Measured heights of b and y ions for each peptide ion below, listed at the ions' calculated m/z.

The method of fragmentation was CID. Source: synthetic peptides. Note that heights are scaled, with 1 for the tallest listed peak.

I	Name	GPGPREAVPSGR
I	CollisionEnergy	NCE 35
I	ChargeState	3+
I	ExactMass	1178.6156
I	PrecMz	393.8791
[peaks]
382.706; 1.000 <b8^2>
416.225; 0.740 <y4>
208.616; 0.438 <y4^2>
764.405; 0.168 <b8>
319.172; 0.070 <y3>
513.278; 0.070 <y10^2>
333.172; 0.029 <b7^2>
665.337; 0.022 <b7>
431.233; 0.020 <b9^2>
484.767; 0.017 <y9^2>
465.257; 0.015 <b5>
258.150; 0.014 <y5^2>
515.294; 0.013 <y5>
232.140; 0.010 <y2>
155.081; 0.007 <b2>
594.299; 0.007 <b6>
297.653; 0.005 <b6^2>
175.119; 0.004 <y1>
474.749; 0.004 <b10^2>
212.103; 0.004 <b3>
503.259; 0.004 <b11^2>
436.241; 0.002 <y8^2>
233.132; 0.002 <b5^2>
309.156; 0.002 <b4>
586.331; 0.002 <y6>
561.804; 0.001 <y11^2>
293.669; 0.001 <y6^2>
715.373; 0.001 <y7>
160.090; 0.001 <y3^2>

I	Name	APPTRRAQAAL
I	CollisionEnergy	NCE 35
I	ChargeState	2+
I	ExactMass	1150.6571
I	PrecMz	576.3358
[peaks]
510.789; 1.000 <b10^2>
540.817; 0.707 <y10^2>
475.270; 0.633 <b9^2>
492.291; 0.323 <y9^2>
439.751; 0.315 <b8^2>
629.373; 0.312 <y6>
523.299; 0.304 <b5>
340.204; 0.216 <b6^2>
983.574; 0.186 <y9>
375.722; 0.162 <b7^2>
443.764; 0.147 <y8^2>
679.400; 0.129 <b6>
886.522; 0.101 <y8>
367.198; 0.099 <b4>
203.139; 0.067 <y2>
393.241; 0.067 <y7^2>
169.097; 0.056 <b2>
949.533; 0.050 <b9>
750.437; 0.039 <b7>
274.176; 0.031 <y3>
402.235; 0.030 <y4>
785.474; 0.024 <y7>
473.272; 0.023 <y5>
266.150; 0.020 <b3>
1020.570; 0.013 <b10>
878.495; 0.007 <b8>
315.190; 0.003 <y6^2>
262.153; 0.003 <b5^2>
1080.627; 0.002 <y10>

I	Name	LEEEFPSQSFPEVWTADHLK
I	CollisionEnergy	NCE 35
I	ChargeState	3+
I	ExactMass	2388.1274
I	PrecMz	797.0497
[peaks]
871.431; 1.000 <y15^2>
1074.008; 0.481 <y18^2>
944.965; 0.377 <y16^2>
1009.486; 0.158 <y17^2>
648.288; 0.110 <b5>
1065.476; 0.063 <b18^2>
501.219; 0.058 <b4>
1195.611; 0.043 <y10>
598.309; 0.036 <y10^2>
715.359; 0.036 <y12^2>
822.904; 0.030 <y14^2>
372.177; 0.029 <b3>
243.134; 0.026 <b2>
671.843; 0.022 <y11^2>
870.447; 0.019 <y7>
779.388; 0.017 <y13^2>
1138.529; 0.016 <y19^2>
684.367; 0.014 <y6>
1194.531; 0.009 <b10>
583.320; 0.009 <y5>
745.340; 0.007 <b6>
1122.018; 0.007 <b19^2>
1047.463; 0.006 <b9>
969.515; 0.006 <y8>
960.431; 0.006 <b8>
397.256; 0.006 <y3>
512.283; 0.004 <y4>
1342.679; 0.003 <y11>
1420.627; 0.003 <b12>
1429.711; 0.003 <y12>
1098.558; 0.003 <y9>
832.372; 0.002 <b7>
435.727; 0.002 <y7^2>
485.261; 0.002 <y8^2>
1519.695; 0.002 <b13>
260.197; 0.001 <y2>
1557.770; 0.001 <y13>
1741.854; 0.001 <y15>
1291.584; 0.001 <b11>
292.164; 0.001 <y5^2>

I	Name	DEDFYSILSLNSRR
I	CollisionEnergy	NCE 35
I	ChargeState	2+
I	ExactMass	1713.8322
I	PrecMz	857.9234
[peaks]
678.375; 1.000 <y11^2>
800.410; 0.866 <y13^2>
735.889; 0.247 <y12^2>
670.235; 0.065 <b5>
360.104; 0.041 <b3>
1540.728; 0.031 <b13>
732.411; 0.023 <y6>
604.841; 0.022 <y10^2>
523.309; 0.021 <y9^2>
479.793; 0.017 <y8^2>
845.495; 0.016 <y7>
757.268; 0.016 <b6>
507.172; 0.013 <b4>
1045.611; 0.011 <y9>
645.379; 0.009 <y5>
983.436; 0.008 <b8>
870.352; 0.007 <b7>
418.252; 0.005 <y3>
245.077; 0.005 <b2>
532.295; 0.004 <y4>
423.251; 0.004 <y7^2>
331.220; 0.004 <y2>
958.579; 0.004 <y8>
770.868; 0.003 <b13^2>
1208.675; 0.002 <y10>
1070.468; 0.002 <b9>
1183.552; 0.001 <b10>
1297.595; 0.001 <b11>
1384.627; 0.001 <b12>
1470.770; 0.001 <y12>
1355.743; 0.001 <y11>

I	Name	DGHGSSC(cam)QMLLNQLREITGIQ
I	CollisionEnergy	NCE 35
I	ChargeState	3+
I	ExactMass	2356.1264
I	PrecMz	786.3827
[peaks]
1106.036; 1.000 <b20^2>
1049.494; 0.351 <b19^2>
1020.983; 0.277 <b18^2>
970.459; 0.250 <b17^2>
771.345; 0.037 <b14^2>
418.230; 0.033 <y4>
913.917; 0.029 <b16^2>
849.396; 0.029 <b15^2>
714.803; 0.028 <b13^2>
650.774; 0.023 <b12^2>
1057.600; 0.019 <y9>
699.409; 0.018 <y12^2>
1093.046; 0.017 <y19^2>
317.182; 0.016 <y3>
929.541; 0.015 <y8>
816.457; 0.013 <y7>
260.160; 0.012 <y2>
660.356; 0.010 <y6>
701.231; 0.009 <b7>
531.314; 0.006 <y5>
537.211; 0.005 <b10^2>
960.330; 0.005 <b9>
586.325; 0.004 <y10^2>
593.753; 0.004 <b11^2>
952.490; 0.004 <y16^2>
829.289; 0.004 <b8>
908.974; 0.004 <y15^2>
1171.643; 0.004 <y10>
1073.414; 0.004 <b10>
415.148; 0.003 <b8^2>
1024.517; 0.003 <y18^2>
1186.498; 0.003 <b11>
454.168; 0.003 <b5>
480.669; 0.003 <b9^2>
541.200; 0.003 <b6>
1121.557; 0.002 <y20^2>
529.304; 0.002 <y9^2>
367.136; 0.001 <b4>
1300.541; 0.001 <b12>
1284.727; 0.001 <y11>
310.115; 0.001 <b3>
227.588; 0.001 <b5^2>
351.119; 0.001 <b7^2>
465.274; 0.001 <y8^2>
1428.599; 0.001 <b13>
271.104; 0.001 <b6^2>
1541.683; 0.001 <b14>
1397.811; 0.001 <y12>
1528.852; 0.001 <y13>

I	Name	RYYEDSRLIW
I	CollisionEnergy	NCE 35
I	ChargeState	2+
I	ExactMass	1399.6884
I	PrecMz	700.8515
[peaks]
674.398; 1.000 <y5>
727.305; 0.928 <b5>
598.807; 0.174 <b9^2>
485.723; 0.171 <b7^2>
542.265; 0.128 <b8^2>
612.278; 0.104 <b4>
789.425; 0.068 <y6>
1244.595; 0.056 <y9>
1081.531; 0.035 <y8>
814.337; 0.017 <b6>
483.235; 0.016 <b3>
587.366; 0.013 <y4>
918.468; 0.013 <y7>
318.181; 0.012 <y2>
320.172; 0.008 <b2>
205.097; 0.005 <y1>
970.438; 0.004 <b7>
1083.522; 0.004 <b8>
407.672; 0.003 <b6^2>
431.265; 0.002 <y3>
1196.606; 0.002 <b9>
459.738; 0.001 <y7^2>
395.216; 0.001 <y6^2>
364.156; 0.001 <b5^2>

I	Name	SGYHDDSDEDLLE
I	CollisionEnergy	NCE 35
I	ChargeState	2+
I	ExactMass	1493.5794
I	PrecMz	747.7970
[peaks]
674.270; 1.000 <b12^2>
1234.449; 0.763 <b11>
617.728; 0.550 <b11^2>
675.237; 0.302 <b6>
618.298; 0.149 <y5>
1347.534; 0.140 <b12>
1121.365; 0.119 <b10>
261.145; 0.115 <y2>
1006.338; 0.079 <b9>
561.186; 0.066 <b10^2>
675.770; 0.051 <y11^2>
877.296; 0.049 <b8>
733.325; 0.037 <y6>
820.357; 0.030 <y7>
489.255; 0.030 <y4>
704.281; 0.025 <y12^2>
1050.411; 0.024 <y9>
560.210; 0.024 <b5>
445.183; 0.020 <b4>
374.229; 0.016 <y3>
935.384; 0.012 <y8>
762.269; 0.011 <b7>
1187.470; 0.005 <y10>
338.122; 0.003 <b6^2>
381.638; 0.003 <b7^2>
1350.533; 0.001 <y11>
439.152; 0.001 <b8^2>

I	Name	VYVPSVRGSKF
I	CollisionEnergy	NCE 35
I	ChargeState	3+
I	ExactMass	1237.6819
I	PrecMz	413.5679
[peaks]
488.782; 1.000 <y9^2>
439.248; 0.344 <y8^2>
263.139; 0.199 <b2>
570.314; 0.136 <y10^2>
362.207; 0.057 <b3>
166.086; 0.007 <y1>
546.292; 0.006 <b5>
537.309; 0.004 <b10^2>
877.489; 0.004 <y8>
390.722; 0.004 <y7^2>
780.436; 0.002 <y7>
401.235; 0.001 <b7^2>
594.336; 0.001 <y5>
693.404; 0.001 <y6>
294.181; 0.001 <y2>
473.261; 0.001 <b9^2>
297.672; 0.001 <y5^2>
459.260; 0.001 <b4>
945.515; 0.001 <b9>
191.110; 0.001 <y3^2>
645.361; 0.001 <b6>

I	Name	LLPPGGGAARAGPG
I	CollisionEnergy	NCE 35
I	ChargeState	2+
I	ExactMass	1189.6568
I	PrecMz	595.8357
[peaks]
482.752; 1.000 <y12^2>
964.496; 0.014 <y12>
867.443; 0.011 <y11>
227.175; 0.004 <b2>
558.320; 0.004 <b13^2>
1018.579; 0.002 <b12>
539.294; 0.002 <y13^2>
890.521; 0.002 <b10>
324.228; 0.002 <b3>
434.225; 0.002 <y11^2>
528.289; 0.001 <y6>
478.302; 0.001 <b5>
457.252; 0.001 <y5>
535.324; 0.001 <b6>
770.390; 0.001 <y10>
734.420; 0.001 <b9>
663.382; 0.001 <b8>
713.369; 0.001 <y9>
656.347; 0.001 <y8>
961.558; 0.001 <b11>
509.793; 0.001 <b12^2>
421.281; 0.001 <b4>
173.092; 0.001 <y2>
481.283; 0.001 <b11^2>
301.151; 0.001 <y4>
357.188; 0.001 <y9^2>
230.114; 0.001 <y3>
300.167; 0.001 <y7^2>
445.764; 0.001 <b10^2>
385.699; 0.001 <y10^2>
1077.580; 0.001 <y13>